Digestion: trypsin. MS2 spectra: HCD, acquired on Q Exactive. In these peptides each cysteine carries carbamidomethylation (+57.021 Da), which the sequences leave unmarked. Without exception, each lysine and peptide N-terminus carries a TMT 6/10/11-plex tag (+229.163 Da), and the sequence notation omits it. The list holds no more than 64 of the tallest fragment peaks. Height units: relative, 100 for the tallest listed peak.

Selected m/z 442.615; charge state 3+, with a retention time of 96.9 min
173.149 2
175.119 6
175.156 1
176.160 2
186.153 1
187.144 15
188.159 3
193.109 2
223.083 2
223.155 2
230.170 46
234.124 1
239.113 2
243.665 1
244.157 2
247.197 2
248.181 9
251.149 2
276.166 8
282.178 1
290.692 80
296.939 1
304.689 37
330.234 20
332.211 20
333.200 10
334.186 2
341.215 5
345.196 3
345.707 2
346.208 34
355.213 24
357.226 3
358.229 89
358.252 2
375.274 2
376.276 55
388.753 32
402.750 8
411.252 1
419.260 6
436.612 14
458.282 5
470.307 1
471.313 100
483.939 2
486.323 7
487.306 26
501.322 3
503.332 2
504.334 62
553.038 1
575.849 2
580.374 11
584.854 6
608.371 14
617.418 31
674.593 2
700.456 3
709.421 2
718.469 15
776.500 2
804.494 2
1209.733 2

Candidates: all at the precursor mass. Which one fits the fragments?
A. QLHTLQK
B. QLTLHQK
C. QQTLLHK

A
How many b and y ions match? 10 for A, 4 for B and 2 for C.

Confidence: 99%
Peak annotations:
ion	m/z
b2	471.313
b1	358.229
y2	504.334
y1	376.276
cleaved tag	230.170
b3^2	304.689
b4-H2O^2	346.208
y3	617.418
y2-NH3	487.306
b4^2	355.213
a1	330.234
y4	718.469
prec-H2O^3	436.612
b3	608.371
a3	580.374
b5-H2O^2	402.750
y2-H2O	486.323
y5-H2O^2	419.260
y4-H2O	700.456
internal HT	239.113
y2-NH3^2	244.157
b5-H2O	804.494
internal LH	251.149
b4	709.421
internal LH-CO	223.155